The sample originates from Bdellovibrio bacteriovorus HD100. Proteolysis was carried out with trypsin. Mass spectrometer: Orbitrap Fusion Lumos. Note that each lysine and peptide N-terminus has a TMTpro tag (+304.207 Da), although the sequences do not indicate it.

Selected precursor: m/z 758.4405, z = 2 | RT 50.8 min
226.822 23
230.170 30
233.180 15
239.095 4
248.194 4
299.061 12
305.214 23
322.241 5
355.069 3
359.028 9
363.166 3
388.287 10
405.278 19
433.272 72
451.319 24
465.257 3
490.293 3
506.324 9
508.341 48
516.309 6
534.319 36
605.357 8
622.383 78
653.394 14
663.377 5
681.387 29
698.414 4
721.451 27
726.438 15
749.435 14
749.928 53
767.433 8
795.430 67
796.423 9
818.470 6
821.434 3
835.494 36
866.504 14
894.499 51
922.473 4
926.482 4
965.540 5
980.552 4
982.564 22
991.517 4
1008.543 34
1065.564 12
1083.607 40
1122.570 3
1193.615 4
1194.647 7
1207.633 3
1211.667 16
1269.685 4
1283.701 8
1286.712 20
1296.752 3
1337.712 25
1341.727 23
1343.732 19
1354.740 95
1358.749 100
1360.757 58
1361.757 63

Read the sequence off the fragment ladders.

Converting the precursor at m/z 758.4405 (2+) to neutral mass gives 1514.866 Da.

The y series is read from the C-terminus and starts from water plus a proton (19.018):
y1 451.319: +432.301 = K(+304.21)
y2 508.341: +57.022 = G
y3 622.383: +114.042 = N
y4 721.451: +99.068 = V
y5 835.494: +114.043 = N
y6 982.564: +147.070 = F
y7 1083.607: +101.043 = T
From: last y ion; to: whole peptide (MH+); difference: 432.27 = Q with the terminal +304.21

Reading the b ions from the N-terminus, with a proton (1.007) as the start:
b1 433.272: +432.265 = Q with the terminal +304.21
b2 534.319: +101.047 = T
b3 681.387: +147.068 = F
b4 795.430: +114.043 = N
b5 894.499: +99.069 = V
b6 1008.543: +114.044 = N
b7 1065.564: +57.021 = G
MH+ - H2O - last b ion: 432.30 = K(+304.21)

We match the spectrum to QTFNVNGK, calculated mass 1514.870 Da.

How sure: 0.99
Ion assignments:
- y3, 622.38
- b1, 433.27
- b4, 795.43
- prec-NH3^2+, 749.93
- b5, 894.50
- y2, 508.34
- y7, 1083.61
- b2, 534.32
- y5, 835.49
- b6, 1008.54
- b3, 681.39
- y4, 721.45
- y1, 451.32
- tag ion, 305.21
- y6, 982.56
- a1, 405.28
- prec-H2O^2+, 749.44
- a3, 653.39
- a5, 866.50
- b7, 1065.56
- a2, 506.32
- a4, 767.43
- y3-NH3, 605.36
- y5-NH3, 818.47
- b2-H2O, 516.31
- b3-H2O, 663.38
- y6-NH3, 965.54
- b6-NH3, 991.52
- a6, 980.55
- internal TFN, 363.17